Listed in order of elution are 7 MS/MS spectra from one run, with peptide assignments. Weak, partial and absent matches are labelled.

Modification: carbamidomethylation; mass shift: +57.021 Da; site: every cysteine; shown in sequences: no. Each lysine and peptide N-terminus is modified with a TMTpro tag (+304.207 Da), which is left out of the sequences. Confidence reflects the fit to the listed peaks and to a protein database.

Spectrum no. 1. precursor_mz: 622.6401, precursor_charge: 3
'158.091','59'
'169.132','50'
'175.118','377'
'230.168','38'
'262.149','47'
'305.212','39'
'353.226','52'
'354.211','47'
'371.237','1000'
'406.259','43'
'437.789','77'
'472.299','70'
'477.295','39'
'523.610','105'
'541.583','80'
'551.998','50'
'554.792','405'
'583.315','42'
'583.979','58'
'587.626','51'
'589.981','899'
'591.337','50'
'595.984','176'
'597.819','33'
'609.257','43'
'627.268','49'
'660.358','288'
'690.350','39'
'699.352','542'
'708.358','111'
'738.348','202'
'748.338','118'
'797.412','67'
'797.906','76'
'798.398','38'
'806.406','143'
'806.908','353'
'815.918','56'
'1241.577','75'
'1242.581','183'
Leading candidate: TANS[+79.9663]PGSGARPDPVR, 0.99
Elemental formula: C68[13C]7H126N23[15N]2O28P
Protein: Probable ATP-dependent RNA helicase DDX10 (DDX10, Q13206)
Ions assigned: 175.12 (y1+), 371.24 (y3+), 583.32 (y5+), 554.79 (y11++), 406.26 (b1+), 477.30 (b2+), 591.34 (b3+), 748.34 (b12++), 158.09 (y1-NH3+), 353.23 (y3-H2O+), 354.21 (y3-NH3+), 660.36 (b4-H3PO4+), 699.35 (b12-H3PO4++), 797.41 (b14-H3PO4++), 589.98 (parent-H3PO4+++), 305.21 (tag ion), 797.91 (b14-H3PO4++ iso1)

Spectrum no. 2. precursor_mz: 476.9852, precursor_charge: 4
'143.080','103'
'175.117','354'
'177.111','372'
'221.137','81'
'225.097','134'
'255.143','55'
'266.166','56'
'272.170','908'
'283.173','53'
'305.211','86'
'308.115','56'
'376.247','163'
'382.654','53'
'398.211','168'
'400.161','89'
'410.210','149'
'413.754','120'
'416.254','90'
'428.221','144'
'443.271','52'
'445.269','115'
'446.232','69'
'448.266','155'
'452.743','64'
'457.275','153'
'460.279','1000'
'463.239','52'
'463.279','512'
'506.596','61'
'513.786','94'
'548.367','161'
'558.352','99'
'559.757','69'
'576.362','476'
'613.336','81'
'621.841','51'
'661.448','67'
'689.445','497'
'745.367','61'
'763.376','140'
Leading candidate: ASLLHSMPTHSS[+79.9663]PR, 0.75; else ASLLHSMPTHS[+79.9663]SPR, 0.15
Positional isomers that this scan does not fully resolve.
Protein: CLIP-associating protein 2 (CLASP2, O75122)
Ions assigned under the best match: 175.12 (y1+), 272.17 (y2+), 382.65 (y6++), 376.25 (b1+), 463.28 (b2+), 576.36 (b3+), 689.45 (b4+), 413.75 (b5++), 457.28 (b6++), 621.84 (b9++), 255.14 (y2-NH3+), 428.22 (y4-H3PO4+), 763.38 (y7-H3PO4+), 559.76 (y10-H3PO4++), 445.27 (b2-H2O+), 558.35 (b3-H2O+), 448.27 (b6-H2O++), 513.79 (b7-H2O++), 548.37 (a3+), 661.45 (a4+), 225.10 (int. HS), 305.21 (tag ion)

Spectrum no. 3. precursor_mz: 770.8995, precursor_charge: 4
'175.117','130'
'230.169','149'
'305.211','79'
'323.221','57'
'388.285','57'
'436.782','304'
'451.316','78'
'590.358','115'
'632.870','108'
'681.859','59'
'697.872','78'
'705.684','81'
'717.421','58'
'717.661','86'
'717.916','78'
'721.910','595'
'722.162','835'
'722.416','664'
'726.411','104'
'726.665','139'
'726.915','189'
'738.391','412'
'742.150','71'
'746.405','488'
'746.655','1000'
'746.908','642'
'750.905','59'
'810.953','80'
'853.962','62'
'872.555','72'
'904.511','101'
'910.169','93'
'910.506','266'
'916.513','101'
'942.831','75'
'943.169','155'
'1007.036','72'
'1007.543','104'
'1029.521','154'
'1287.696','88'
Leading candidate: KVEVDGS[+79.9663]LSDSHVS[+79.9663]PPAKR, 0.30; else KVEVDGSLS[+79.9663]DSHVS[+79.9663]PPAKR, 0.20; else other, 0.50
Positional isomers that this scan does not fully resolve.
Ions assigned under the best match: 175.12 (y1+), 872.56 (y5+), 436.78 (y5++), 681.86 (y9++), 590.36 (b5++), 632.87 (y9-H3PO4++), 810.95 (b10-H3PO4++), 746.41 (parent-H3PO4++++), 305.21 (tag ion), 746.66 (parent-H3PO4++++ iso1), 746.91 (parent-H3PO4++++ iso2)

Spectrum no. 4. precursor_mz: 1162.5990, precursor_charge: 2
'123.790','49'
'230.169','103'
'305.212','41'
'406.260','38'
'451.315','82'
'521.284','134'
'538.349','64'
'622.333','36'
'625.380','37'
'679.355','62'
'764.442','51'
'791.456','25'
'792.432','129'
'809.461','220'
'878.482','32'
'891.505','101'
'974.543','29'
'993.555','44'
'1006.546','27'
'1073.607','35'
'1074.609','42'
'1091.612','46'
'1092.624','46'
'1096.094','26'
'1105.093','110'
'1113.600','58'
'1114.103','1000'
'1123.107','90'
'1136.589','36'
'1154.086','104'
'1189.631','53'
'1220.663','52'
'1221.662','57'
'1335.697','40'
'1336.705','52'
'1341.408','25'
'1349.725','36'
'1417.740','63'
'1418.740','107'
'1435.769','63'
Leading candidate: TDTGIVTVEQS[+79.9663]PSSSK, 0.90
Elemental formula: C83[13C]14H165N20[15N]4O38P
Protein: Biorientation of chromosomes in cell division protein 1-like 1 (BOD1L1, Q8NFC6)
Ions assigned: 451.32 (y1+), 538.35 (y2+), 625.38 (y3+), 809.46 (y5+), 406.26 (b1+), 521.28 (b2+), 622.33 (b3+), 679.36 (b4+), 792.43 (b5+), 891.51 (b6+), 1091.61 (b8+), 1220.66 (b9+), 791.46 (y5-H2O+), 878.48 (y6-H3PO4+), 1006.55 (y7-H3PO4+), 1335.70 (y10-H3PO4+), 974.54 (b7-H2O+), 1073.61 (b8-H2O+), 1417.74 (b11-H3PO4+), 764.44 (a5+), 1113.60 (parent-H3PO4++), 1154.09 (parent-NH3++), 305.21 (tag ion), 1074.61 (b8-H2O+ iso1), 1092.62 (b8+ iso1), 1221.66 (b9+ iso1), 1336.71 (y10-H3PO4+ iso1), 1418.74 (b11-H3PO4+ iso1)

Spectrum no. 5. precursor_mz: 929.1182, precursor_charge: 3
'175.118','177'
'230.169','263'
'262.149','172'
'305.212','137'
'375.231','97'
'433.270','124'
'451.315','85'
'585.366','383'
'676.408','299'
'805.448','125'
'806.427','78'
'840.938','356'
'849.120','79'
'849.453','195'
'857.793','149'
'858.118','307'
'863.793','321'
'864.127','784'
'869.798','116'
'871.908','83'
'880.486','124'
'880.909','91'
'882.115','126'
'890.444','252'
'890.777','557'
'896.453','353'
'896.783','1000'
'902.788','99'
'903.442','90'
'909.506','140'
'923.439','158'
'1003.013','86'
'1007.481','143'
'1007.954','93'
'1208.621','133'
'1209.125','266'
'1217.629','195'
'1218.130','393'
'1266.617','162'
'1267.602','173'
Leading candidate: QAEMGTQEKS[+79.9663]PGTS[+79.9663]PLLSR, 0.85; else other, 0.15
Elemental formula: C99[13C]14H193N27[15N]4O43P2S
Protein: La-related protein 6 (LARP6, Q9BRS8)
Ions assigned: 175.12 (y1+), 262.15 (y2+), 375.23 (y3+), 585.37 (y5+), 1007.48 (y9+), 433.27 (b1+), 806.43 (b9++), 909.51 (y9-H3PO4+), 840.94 (b10-H3PO4++), 896.45 (parent-H3PO4+++), 923.44 (parent-NH3+++), 305.21 (tag ion), 896.78 (parent-H3PO4+++ iso1)

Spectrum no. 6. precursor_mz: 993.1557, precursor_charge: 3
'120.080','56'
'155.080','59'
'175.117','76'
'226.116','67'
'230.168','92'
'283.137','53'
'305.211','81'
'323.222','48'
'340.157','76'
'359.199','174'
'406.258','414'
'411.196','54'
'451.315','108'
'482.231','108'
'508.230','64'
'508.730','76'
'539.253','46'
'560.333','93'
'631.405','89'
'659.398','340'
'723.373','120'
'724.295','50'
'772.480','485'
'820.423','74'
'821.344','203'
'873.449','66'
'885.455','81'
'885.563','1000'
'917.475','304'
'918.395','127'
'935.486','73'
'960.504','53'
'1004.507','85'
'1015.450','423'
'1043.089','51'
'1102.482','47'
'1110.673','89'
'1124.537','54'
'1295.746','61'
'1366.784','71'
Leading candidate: TPGVLLPGAGGAAGFGM[+15.9949]TSPPPPTS[+79.9663]PSR, 0.95; else TPGVLLPGAGGAAGFGM[+15.9949]TSPPPPT[+79.9663]SPSR, 0.05
Positional isomers that this scan does not fully resolve.
Elemental formula: C122[13C]7H207N32[15N]2O42PS
Ions assigned under the best match: 175.12 (y1+), 359.20 (y3+), 724.30 (y6+), 821.34 (y7+), 918.40 (y8+), 1015.45 (y9+), 508.23 (y9++), 1102.48 (y10+), 406.26 (b1+), 560.33 (b3+), 659.40 (b4+), 772.48 (b5+), 885.56 (b6+), 1110.67 (b9+), 1295.75 (b12+), 1366.78 (b13+), 723.37 (y7-H3PO4+), 820.42 (y8-H3PO4+), 917.48 (y9-H3PO4+), 1004.51 (y10-H3PO4+), 631.41 (a4+), 960.50 (parent-H3PO4+++), 155.08 (int. PG), 226.12 (int. PGA), 283.14 (int. PGAG), 340.16 (int. PGAGG), 411.20 (int. PGAGGA), 120.08 (immonium F), 305.21 (tag ion), 508.73 (y9++ iso1)

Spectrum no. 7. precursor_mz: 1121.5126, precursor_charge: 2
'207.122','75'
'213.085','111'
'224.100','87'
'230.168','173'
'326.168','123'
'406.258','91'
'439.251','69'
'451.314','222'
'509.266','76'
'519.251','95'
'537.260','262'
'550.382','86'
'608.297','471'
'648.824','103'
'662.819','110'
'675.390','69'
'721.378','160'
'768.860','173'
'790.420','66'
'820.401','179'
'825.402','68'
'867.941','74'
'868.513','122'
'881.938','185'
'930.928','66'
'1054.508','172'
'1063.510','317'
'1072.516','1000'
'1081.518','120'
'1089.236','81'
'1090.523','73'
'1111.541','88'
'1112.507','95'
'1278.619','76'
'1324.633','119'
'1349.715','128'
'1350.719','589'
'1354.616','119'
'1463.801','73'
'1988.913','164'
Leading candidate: TS[+79.9663]SLDNEGPHPDLLSFE, 0.50; else TSS[+79.9663]LDNEGPHPDLLSFE, 0.45
Positional isomers that this scan does not fully resolve.
Protein: Uncharacterized protein C1orf226 (C1orf226, A1L170)
Ions assigned under the best match: 820.40 (y7+), 1054.51 (y9+), 1111.54 (y10+), 1354.62 (y12+), 406.26 (b1+), 930.93 (b14++), 675.39 (b4-H3PO4+), 790.42 (b5-H3PO4+), 1090.52 (b8-H3PO4+), 1324.63 (b10-H3PO4+), 662.82 (b10-H3PO4++), 768.86 (b12-H3PO4++), 825.40 (b13-H3PO4++), 881.94 (b14-H3PO4++), 1072.52 (parent-H3PO4++), 1112.51 (parent-H2O++), 213.09 (int. PD), 326.17 (int. PDL), 439.25 (int. PDLL)

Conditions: The study covers Homo sapiens and Bos taurus. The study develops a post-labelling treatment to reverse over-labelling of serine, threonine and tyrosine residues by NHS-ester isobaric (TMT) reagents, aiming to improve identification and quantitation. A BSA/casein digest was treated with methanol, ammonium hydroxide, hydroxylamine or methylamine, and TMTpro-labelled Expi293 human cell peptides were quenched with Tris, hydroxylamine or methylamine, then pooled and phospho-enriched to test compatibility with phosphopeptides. Sample details: strain: Expi293; material: cell line tryptic peptides; treatment: pooled quench conditions; extract: phosphopeptide enriched (Zr IMAC); pooled channels: Tris, hydroxylamine, methylamine quench. Protein cleavage by trypsin. For these measurements the instrument was Orbitrap Ascend and fragmentation was done by HCD.